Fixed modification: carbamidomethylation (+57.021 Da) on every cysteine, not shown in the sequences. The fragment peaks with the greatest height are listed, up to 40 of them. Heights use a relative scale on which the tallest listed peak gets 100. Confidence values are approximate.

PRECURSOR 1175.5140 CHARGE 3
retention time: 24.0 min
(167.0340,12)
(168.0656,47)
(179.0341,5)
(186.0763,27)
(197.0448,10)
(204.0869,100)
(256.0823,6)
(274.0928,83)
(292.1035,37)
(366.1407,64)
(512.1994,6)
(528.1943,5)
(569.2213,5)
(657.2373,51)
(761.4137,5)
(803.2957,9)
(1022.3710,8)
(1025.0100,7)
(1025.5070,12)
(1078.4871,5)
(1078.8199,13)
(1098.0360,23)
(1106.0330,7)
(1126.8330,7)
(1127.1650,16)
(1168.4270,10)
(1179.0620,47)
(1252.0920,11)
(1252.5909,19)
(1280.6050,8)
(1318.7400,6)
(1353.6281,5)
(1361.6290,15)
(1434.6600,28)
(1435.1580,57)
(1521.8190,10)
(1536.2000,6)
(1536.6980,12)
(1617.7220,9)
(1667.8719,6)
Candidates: unassigned
Observed mass: 3523.520 Da

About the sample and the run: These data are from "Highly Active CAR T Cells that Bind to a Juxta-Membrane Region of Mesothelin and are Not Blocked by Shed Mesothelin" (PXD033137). Sample origin: Homo sapiens. The sample: extract: anti-MSLN affinity-purified shed MSLN, trypsin digest; fraction: fraction 5. Peptides were produced with trypsin as the protease. Run on Orbitrap Fusion.